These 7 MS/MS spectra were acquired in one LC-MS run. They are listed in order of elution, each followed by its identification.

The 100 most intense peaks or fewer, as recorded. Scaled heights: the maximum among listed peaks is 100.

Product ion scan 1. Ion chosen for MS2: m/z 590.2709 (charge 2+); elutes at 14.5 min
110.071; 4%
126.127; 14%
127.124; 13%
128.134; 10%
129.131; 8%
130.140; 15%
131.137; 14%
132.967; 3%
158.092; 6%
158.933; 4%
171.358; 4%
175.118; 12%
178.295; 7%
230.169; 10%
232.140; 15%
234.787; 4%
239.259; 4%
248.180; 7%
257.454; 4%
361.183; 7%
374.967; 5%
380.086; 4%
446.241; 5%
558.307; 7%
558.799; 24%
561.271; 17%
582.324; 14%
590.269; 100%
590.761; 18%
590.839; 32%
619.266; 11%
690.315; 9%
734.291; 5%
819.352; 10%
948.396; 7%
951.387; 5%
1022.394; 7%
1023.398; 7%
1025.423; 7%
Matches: {"[TMT6plex]-TDDEEEGR": "98%"}
Peak assignments: 175.118 -> y1+; 232.140 -> y2+; 361.183 -> y3+; 619.266 -> y5+; 734.291 -> y6+; 446.241 -> b2+; 561.271 -> b3+; 690.315 -> b4+; 819.352 -> b5+; 948.396 -> b6+; 158.092 -> y1-NH3+; 590.269 -> precursor++; 230.169 -> intact tag; 126.127 -> reporter ion; 127.124 -> reporter ion; 128.134 -> reporter ion; 129.131 -> reporter ion; 130.140 -> reporter ion; 131.137 -> reporter ion

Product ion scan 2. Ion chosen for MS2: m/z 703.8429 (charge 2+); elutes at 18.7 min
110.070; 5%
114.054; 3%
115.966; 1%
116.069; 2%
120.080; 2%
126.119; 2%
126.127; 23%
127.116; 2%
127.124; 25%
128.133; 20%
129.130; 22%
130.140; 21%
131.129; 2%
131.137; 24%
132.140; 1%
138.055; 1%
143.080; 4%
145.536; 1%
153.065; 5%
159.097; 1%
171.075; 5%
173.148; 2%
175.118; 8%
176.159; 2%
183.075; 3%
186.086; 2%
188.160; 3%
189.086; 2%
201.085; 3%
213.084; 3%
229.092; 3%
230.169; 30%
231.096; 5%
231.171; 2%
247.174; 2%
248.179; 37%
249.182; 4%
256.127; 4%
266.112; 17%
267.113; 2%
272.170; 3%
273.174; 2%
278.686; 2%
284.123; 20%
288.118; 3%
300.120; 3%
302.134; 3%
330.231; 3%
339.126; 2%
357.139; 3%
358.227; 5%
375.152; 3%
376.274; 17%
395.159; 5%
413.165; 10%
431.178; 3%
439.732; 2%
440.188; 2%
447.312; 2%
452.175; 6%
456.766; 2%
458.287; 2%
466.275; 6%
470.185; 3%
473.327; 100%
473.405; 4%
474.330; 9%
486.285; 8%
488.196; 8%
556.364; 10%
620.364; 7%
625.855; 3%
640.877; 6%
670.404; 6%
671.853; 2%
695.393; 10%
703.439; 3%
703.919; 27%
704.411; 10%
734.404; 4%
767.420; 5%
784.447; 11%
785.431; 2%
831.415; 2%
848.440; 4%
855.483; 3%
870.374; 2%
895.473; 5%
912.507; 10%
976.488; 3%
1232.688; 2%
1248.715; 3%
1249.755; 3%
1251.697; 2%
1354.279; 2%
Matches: {"[Acetyl]-ASTEGANNM[Oxidation]PK[TMT6plex]": "99%"}
Peak assignments: 376.274 -> y1+; 473.327 -> y2+; 620.364 -> y3+; 734.404 -> y4+; 848.440 -> y5+; 114.054 -> b1+; 201.085 -> b2+; 302.134 -> b3+; 431.178 -> b4+; 488.196 -> b5+; 556.364 -> y3-CH4SO+; 670.404 -> y4-CH4SO+; 784.447 -> y5-CH4SO+; 831.415 -> y5-NH3+; 855.483 -> y6-CH4SO+; 912.507 -> y7-CH4SO+; 183.075 -> b2-H2O+; 284.123 -> b3-H2O+; 413.165 -> b4-H2O+; 470.185 -> b5-H2O+; 288.118 -> int TEG; 375.152 -> int STEG; 230.169 -> intact tag; 126.119 -> reporter ion; 126.127 -> reporter ion; 127.124 -> reporter ion; 128.133 -> reporter ion; 129.130 -> reporter ion; 130.140 -> reporter ion; 131.137 -> reporter ion; 132.140 -> reporter ion isotope; 231.171 -> intact tag isotope; 474.330 -> y2+ isotope

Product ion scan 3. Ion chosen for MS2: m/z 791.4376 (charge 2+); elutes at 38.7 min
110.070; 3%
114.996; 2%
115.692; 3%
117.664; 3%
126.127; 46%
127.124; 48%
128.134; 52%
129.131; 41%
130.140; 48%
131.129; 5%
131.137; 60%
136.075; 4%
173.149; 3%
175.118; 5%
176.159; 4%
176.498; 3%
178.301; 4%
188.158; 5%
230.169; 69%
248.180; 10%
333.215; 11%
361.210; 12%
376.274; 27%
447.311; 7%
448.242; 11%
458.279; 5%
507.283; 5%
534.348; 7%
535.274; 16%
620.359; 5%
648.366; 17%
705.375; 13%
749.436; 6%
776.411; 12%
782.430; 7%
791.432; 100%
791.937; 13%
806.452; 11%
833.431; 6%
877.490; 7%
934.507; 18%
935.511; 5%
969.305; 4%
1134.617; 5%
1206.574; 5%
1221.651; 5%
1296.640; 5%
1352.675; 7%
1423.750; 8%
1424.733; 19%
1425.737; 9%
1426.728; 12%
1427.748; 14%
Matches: {"[TMT6plex]-MSSLGAGTNSAK[TMT6plex]": "99%"}
Peak assignments: 376.274 -> y1+; 447.311 -> y2+; 534.348 -> y3+; 749.436 -> y5+; 806.452 -> y6+; 877.490 -> y7+; 934.507 -> y8+; 1134.617 -> y10+; 1221.651 -> y11+; 361.210 -> b1+; 448.242 -> b2+; 535.274 -> b3+; 648.366 -> b4+; 705.375 -> b5+; 776.411 -> b6+; 833.431 -> b7+; 1206.574 -> b11+; 333.215 -> a1+; 507.283 -> a3+; 620.359 -> a4+; 782.430 -> precursor-H2O++; 791.432 -> precursor++; 230.169 -> intact tag; 126.127 -> reporter ion; 127.124 -> reporter ion; 128.134 -> reporter ion; 129.131 -> reporter ion; 130.140 -> reporter ion; 131.137 -> reporter ion; 791.937 -> precursor++ isotope; 935.511 -> y8+ isotope

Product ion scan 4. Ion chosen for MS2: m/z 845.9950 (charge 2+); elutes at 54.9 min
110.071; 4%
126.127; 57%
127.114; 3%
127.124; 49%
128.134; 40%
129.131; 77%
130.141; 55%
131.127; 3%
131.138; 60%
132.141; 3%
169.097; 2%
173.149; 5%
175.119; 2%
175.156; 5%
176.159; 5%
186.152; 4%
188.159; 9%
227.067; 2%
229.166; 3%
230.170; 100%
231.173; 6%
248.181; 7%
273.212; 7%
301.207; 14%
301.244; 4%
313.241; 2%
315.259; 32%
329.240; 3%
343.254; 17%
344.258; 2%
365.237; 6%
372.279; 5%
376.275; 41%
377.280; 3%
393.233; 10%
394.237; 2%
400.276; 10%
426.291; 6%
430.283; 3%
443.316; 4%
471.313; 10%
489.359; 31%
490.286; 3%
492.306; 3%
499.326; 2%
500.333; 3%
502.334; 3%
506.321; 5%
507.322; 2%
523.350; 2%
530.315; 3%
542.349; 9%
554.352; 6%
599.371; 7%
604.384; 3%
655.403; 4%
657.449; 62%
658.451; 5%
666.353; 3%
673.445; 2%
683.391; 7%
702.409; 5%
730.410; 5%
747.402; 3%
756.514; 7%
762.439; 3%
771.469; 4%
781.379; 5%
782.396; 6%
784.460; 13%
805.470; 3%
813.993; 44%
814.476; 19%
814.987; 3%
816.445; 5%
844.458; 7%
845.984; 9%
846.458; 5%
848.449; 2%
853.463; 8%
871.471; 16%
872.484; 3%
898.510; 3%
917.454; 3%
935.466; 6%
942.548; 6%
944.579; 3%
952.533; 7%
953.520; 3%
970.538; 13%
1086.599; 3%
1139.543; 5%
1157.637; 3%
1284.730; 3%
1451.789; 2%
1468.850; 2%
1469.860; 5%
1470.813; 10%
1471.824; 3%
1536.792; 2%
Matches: {"[TMT6plex]-IM[Oxidation]QETSVPALK[TMT6plex]": "99%"}
Peak assignments: 376.275 -> y1+; 489.359 -> y2+; 657.449 -> y4+; 756.514 -> y5+; 944.579 -> y7+; 343.254 -> b1+; 490.286 -> b2+; 747.402 -> b4+; 848.449 -> b5+; 935.466 -> b6+; 1284.730 -> y10-CH4SO+; 666.353 -> y10-NH3++; 426.291 -> b2-CH4SO+; 554.352 -> b3-CH4SO+; 683.391 -> b4-CH4SO+; 871.471 -> b6-CH4SO+; 917.454 -> b6-H2O+; 970.538 -> b7-CH4SO+; 315.259 -> a1+; 813.993 -> precursor-CH4SO++; 230.170 -> intact tag; 126.127 -> reporter ion; 127.124 -> reporter ion; 128.134 -> reporter ion; 129.131 -> reporter ion; 130.141 -> reporter ion; 131.138 -> reporter ion; 132.141 -> reporter ion isotope; 231.173 -> intact tag isotope; 344.258 -> b1+ isotope; 377.280 -> y1+ isotope; 658.451 -> y4+ isotope

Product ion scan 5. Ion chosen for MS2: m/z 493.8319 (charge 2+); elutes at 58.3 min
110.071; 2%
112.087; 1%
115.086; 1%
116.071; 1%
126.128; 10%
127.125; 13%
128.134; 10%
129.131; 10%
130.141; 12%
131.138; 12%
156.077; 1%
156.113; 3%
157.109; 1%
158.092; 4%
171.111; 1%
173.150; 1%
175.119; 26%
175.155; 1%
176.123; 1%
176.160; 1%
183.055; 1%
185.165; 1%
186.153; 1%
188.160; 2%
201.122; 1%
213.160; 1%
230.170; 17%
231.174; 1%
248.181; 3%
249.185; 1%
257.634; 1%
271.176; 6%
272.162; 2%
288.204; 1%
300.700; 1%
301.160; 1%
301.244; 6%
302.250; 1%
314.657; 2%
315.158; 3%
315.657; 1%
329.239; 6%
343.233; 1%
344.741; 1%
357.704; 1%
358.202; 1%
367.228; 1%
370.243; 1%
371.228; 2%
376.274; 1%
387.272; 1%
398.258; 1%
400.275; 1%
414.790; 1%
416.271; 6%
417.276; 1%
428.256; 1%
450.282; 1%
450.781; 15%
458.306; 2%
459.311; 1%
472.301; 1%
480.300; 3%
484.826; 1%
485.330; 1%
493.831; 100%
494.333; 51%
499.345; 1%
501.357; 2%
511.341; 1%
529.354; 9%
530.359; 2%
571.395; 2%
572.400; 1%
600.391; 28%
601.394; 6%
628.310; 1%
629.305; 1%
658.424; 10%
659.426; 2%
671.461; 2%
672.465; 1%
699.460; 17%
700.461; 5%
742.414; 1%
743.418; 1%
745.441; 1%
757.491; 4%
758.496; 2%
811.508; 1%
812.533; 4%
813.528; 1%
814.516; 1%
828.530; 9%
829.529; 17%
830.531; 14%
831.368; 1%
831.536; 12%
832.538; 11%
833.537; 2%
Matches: {"[TMT6plex]-VSIAVLR": "99%"}
Peak assignments: 175.119 -> y1+; 288.204 -> y2+; 387.272 -> y3+; 458.306 -> y4+; 571.395 -> y5+; 658.424 -> y6+; 329.239 -> b1+; 416.271 -> b2+; 529.354 -> b3+; 600.391 -> b4+; 699.460 -> b5+; 157.109 -> y1-H2O+; 158.092 -> y1-NH3+; 271.176 -> y2-NH3+; 370.243 -> y3-NH3+; 398.258 -> b2-H2O+; 511.341 -> b3-H2O+; 301.244 -> a1+; 501.357 -> a3+; 572.400 -> a4+; 671.461 -> a5+; 484.826 -> precursor-H2O++; 493.831 -> precursor++; 171.111 -> int AV; 185.165 -> int VL-CO; 201.122 -> int SI; 213.160 -> int VL; 272.162 -> int SIA; 371.228 -> int SIAV; 112.087 -> imm(R-NH3); 230.170 -> intact tag; 126.128 -> reporter ion; 127.125 -> reporter ion; 128.134 -> reporter ion; 129.131 -> reporter ion; 130.141 -> reporter ion; 131.138 -> reporter ion; 176.123 -> y1+ isotope; 231.174 -> intact tag isotope; 302.250 -> a1+ isotope; 417.276 -> b2+ isotope; 459.311 -> y4+ isotope; 485.330 -> precursor-H2O++ isotope; 494.333 -> precursor++ isotope; 530.359 -> b3+ isotope; 601.394 -> b4+ isotope; 659.426 -> y6+ isotope; 672.465 -> a5+ isotope; 700.461 -> b5+ isotope

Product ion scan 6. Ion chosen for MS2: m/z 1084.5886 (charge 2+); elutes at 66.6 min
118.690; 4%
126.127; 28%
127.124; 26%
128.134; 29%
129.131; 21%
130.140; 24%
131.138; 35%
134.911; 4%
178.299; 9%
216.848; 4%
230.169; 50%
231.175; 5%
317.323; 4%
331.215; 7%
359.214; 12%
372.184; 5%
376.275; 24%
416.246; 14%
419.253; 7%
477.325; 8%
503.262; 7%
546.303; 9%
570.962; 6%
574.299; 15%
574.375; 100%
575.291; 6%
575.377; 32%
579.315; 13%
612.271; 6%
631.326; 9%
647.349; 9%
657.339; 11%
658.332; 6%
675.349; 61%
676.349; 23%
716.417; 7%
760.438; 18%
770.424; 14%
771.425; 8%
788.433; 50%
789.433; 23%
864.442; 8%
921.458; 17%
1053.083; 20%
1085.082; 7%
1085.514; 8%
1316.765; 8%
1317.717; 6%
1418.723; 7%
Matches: {"[TMT6plex]-ESGATIPSFM[Oxidation]NTIPTK[TMT6plex]": "99%"}
Peak assignments: 376.275 -> y1+; 477.325 -> y2+; 574.375 -> y3+; 359.214 -> b1+; 503.262 -> b3+; 574.299 -> b4+; 675.349 -> b5+; 788.433 -> b6+; 657.339 -> b5-H2O+; 770.424 -> b6-H2O+; 331.215 -> a1+; 546.303 -> a4+; 760.438 -> a6+; 230.169 -> intact tag; 126.127 -> reporter ion; 127.124 -> reporter ion; 128.134 -> reporter ion; 129.131 -> reporter ion; 130.140 -> reporter ion; 131.138 -> reporter ion; 231.175 -> intact tag isotope; 575.377 -> y3+ isotope; 676.349 -> b5+ isotope; 771.425 -> b6-H2O+ isotope; 789.433 -> b6+ isotope

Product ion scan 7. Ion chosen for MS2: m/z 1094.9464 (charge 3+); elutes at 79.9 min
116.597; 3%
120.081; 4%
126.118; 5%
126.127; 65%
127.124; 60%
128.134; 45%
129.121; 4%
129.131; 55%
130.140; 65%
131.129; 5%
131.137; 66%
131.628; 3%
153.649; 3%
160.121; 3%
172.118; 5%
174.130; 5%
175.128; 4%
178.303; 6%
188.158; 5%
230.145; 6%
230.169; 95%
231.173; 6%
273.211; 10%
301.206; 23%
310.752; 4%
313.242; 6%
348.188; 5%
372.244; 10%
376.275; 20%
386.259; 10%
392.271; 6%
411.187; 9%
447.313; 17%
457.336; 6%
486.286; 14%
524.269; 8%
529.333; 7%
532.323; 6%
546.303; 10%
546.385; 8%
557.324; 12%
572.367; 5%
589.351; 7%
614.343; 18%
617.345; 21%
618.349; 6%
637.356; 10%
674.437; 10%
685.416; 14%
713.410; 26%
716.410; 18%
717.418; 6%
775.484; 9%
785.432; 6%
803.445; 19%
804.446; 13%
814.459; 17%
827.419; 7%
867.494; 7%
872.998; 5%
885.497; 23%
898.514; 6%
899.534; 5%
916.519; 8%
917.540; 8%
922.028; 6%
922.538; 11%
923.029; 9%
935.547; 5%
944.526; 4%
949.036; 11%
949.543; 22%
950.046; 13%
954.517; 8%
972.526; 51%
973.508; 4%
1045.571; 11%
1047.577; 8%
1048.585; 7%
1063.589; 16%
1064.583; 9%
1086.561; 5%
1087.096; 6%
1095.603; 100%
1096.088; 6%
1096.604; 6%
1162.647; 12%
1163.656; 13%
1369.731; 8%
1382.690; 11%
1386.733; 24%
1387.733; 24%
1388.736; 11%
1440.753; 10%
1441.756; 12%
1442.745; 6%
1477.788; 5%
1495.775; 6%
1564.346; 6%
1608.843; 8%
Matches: {"[TMT6plex]-ATGSAVSIFVYDVK[TMT6plex]PGAEEQTQVAK[TMT6plex]": "99%"}
Peak assignments: 376.275 -> y1+; 447.313 -> y2+; 546.385 -> y3+; 674.437 -> y4+; 775.484 -> y5+; 1386.733 -> y11+; 922.028 -> y13++; 301.206 -> b1+; 546.303 -> b4+; 617.345 -> b5+; 716.410 -> b6+; 803.445 -> b7+; 916.519 -> b8+; 1063.589 -> b9+; 1162.647 -> b10+; 1440.753 -> b12+; 949.036 -> b14++; 1369.731 -> y11-NH3+; 785.432 -> b7-H2O+; 898.514 -> b8-H2O+; 1045.571 -> b9-H2O+; 273.211 -> a1+; 589.351 -> a5+; 348.188 -> int SIF; 120.081 -> imm(F); 230.169 -> intact tag; 126.118 -> reporter ion; 126.127 -> reporter ion; 127.124 -> reporter ion; 128.134 -> reporter ion; 129.131 -> reporter ion; 130.140 -> reporter ion; 131.137 -> reporter ion; 231.173 -> intact tag isotope; 618.349 -> b5+ isotope; 717.418 -> b6+ isotope; 804.446 -> b7+ isotope; 922.538 -> y13++ isotope; 949.543 -> b14++ isotope; 950.046 -> b14++ 2nd isotope; 1163.656 -> b10+ isotope; 1387.733 -> y11+ isotope; 1388.736 -> y11+ 2nd isotope; 1441.756 -> b12+ isotope

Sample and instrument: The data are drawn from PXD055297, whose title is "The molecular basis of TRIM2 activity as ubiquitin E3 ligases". Organisms in this study: Homo sapiens and Mus musculus. The study identifies ubiquitination substrates of the E3 ligase TRIM2 with ubiquitin-specific proximity labelling and TMT proteomics in transfected HEK293-T cells, maps TMEM106B ubiquitination sites and interactors, and profiles the full proteome of wild type versus TRIM2/TRIM3 double knockout mouse stem cell-derived neurons. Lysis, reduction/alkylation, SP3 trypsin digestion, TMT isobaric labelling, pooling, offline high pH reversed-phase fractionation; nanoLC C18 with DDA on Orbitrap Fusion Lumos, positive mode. For digestion, trypsin was used. Dissociation method: HCD.